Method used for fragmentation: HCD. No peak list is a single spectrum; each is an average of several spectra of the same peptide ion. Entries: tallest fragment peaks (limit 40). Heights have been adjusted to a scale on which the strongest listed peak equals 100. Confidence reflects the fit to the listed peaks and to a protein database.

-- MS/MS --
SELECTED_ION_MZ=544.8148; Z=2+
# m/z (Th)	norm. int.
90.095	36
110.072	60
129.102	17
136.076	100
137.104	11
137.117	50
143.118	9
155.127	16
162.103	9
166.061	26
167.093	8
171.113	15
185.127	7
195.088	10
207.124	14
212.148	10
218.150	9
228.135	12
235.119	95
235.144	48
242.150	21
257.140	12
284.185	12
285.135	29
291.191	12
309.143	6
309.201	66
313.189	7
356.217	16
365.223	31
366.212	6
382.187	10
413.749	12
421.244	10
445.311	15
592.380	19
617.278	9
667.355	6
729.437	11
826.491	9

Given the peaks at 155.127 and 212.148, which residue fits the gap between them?
Observed 57.021, residue mass 57.021, matched to glycine (G).

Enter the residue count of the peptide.
The peptide has 9 residues.

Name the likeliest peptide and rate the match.
YVPHFK[Label:13C(6)15N(2)]PGK[Label:13C(6)15N(2)] [99%]

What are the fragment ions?
m/z 110.072: Imm-H
m/z 136.076: Imm-Y
m/z 137.117: y1-H2O
m/z 155.127: y1
m/z 207.124: internal PH-CO
m/z 212.148: y2
m/z 235.119: internal PH
m/z 235.144: a2
m/z 257.140: internal HF-CO
m/z 284.185: internal FK[Label:13C(6)15N(2)]
m/z 285.135: internal HF
m/z 291.191: y3-H2O
m/z 309.201: y3
m/z 365.223: y6++
m/z 382.187: internal PHF
m/z 413.749: y7++
m/z 421.244: internal HFK[Label:13C(6)15N(2)]
m/z 445.311: y4
m/z 592.380: y5
m/z 729.437: y6
m/z 826.491: y7